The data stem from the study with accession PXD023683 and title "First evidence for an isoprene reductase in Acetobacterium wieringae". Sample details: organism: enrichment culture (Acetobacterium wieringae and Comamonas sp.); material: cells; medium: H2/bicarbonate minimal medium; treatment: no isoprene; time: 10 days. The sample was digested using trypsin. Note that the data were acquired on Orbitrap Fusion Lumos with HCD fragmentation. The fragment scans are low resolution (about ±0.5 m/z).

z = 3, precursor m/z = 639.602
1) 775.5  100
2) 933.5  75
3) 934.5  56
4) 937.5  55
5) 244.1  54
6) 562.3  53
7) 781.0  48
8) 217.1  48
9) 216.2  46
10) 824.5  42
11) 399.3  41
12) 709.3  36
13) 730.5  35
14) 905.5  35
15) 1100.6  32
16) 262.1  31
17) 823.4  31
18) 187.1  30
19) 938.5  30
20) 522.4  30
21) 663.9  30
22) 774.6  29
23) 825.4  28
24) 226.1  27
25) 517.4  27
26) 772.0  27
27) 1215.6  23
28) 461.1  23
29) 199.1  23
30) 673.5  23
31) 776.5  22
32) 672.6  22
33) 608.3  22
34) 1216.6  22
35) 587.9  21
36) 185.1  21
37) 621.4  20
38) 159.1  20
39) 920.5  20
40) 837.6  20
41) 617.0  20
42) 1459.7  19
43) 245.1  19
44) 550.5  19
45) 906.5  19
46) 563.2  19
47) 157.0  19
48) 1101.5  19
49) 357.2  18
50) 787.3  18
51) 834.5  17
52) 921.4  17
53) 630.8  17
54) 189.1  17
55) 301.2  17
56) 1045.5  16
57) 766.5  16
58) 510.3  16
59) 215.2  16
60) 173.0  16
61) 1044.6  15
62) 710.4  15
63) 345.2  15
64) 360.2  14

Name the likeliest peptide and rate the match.
NELTDEDYNNFYHDK (confident)

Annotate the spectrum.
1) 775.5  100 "none"
2) 933.5  75 "none"
3) 934.5  56 "none"
4) 937.5  55 "y7+"
5) 244.1  54 "b2+"
6) 562.3  53 "y4+"
7) 781.0  48 "y12++"
8) 217.1  48 "none"
9) 216.2  46 "a2+"
10) 824.5  42 "none"
11) 399.3  41 "y3+"
12) 709.3  36 "y5+"
13) 730.5  35 "y11++"
14) 905.5  35 "none"
15) 1100.6  32 "y8+"
16) 262.1  31 "y2+"
17) 823.4  31 "y6+"
18) 187.1  30 "none"
19) 938.5  30 "y7+ isotope"
20) 522.4  30 "none"
21) 663.9  30 "y10-H2O++"
22) 774.6  29 "none"
23) 825.4  28 "none"
24) 226.1  27 "b2-H2O+"
25) 517.4  27 "none"
26) 772.0  27 "y12-H2O++"
27) 1215.6  23 "y9+"
28) 461.1  23 "none"
29) 199.1  23 "none"
30) 673.5  23 "none"
31) 776.5  22 "none"
32) 672.6  22 "y10++"
33) 608.3  22 "y9++"
34) 1216.6  22 "y9+ isotope"
35) 587.9  21 "none"
36) 185.1  21 "none"
37) 621.4  20 "none"
38) 159.1  20 "none"
39) 920.5  20 "none"
40) 837.6  20 "y13++"
41) 617.0  20 "none"
42) 1459.7  19 "y11+"
43) 245.1  19 "none"
44) 550.5  19 "none"
45) 906.5  19 "none"
46) 563.2  19 "y4+ isotope"
47) 157.0  19 "none"
48) 1101.5  19 "y8+ isotope"
49) 357.2  18 "b3+"
50) 787.3  18 "none"
51) 834.5  17 "none"
52) 921.4  17 "none"
53) 630.8  17 "none"
54) 189.1  17 "none"
55) 301.2  17 "none"
56) 1045.5  16 "none"
57) 766.5  16 "none"
58) 510.3  16 "none"
59) 215.2  16 "none"
60) 173.0  16 "none"
61) 1044.6  15 "none"
62) 710.4  15 "y5+ isotope"
63) 345.2  15 "none"
64) 360.2  14 "none"

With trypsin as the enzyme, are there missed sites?
Missed sites: 0.